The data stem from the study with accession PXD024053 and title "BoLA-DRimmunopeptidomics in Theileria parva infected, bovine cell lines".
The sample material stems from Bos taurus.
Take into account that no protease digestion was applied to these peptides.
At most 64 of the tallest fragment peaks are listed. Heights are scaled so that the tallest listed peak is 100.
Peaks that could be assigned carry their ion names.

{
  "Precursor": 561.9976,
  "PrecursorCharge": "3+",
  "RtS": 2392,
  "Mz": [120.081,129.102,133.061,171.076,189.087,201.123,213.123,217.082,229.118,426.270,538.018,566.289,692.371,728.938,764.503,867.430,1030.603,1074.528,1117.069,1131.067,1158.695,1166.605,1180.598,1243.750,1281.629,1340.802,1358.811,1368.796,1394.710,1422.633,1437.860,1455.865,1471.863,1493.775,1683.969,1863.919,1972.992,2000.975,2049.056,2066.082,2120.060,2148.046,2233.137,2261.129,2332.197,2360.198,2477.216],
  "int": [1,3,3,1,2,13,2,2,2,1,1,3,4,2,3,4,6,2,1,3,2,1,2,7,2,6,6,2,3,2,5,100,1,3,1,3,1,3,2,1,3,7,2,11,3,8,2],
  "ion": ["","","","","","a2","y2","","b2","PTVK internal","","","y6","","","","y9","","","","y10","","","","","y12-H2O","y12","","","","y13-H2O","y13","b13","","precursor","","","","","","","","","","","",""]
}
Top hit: DIPTVKPLKPRPEPP
ID confidence: 90%
Mods: none | Formula: C78H130N20O21 | Matched intensity: 59% | Bond coverage: 6 of 14 | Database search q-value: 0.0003 | Source protein: Zinc finger C2HC domain-containing protein 1A (ZC2HC1A, A4FUE7) | Species: Bos taurus | Order taken from the database: D1-I2, T4-V5, P7-K9, P10-E13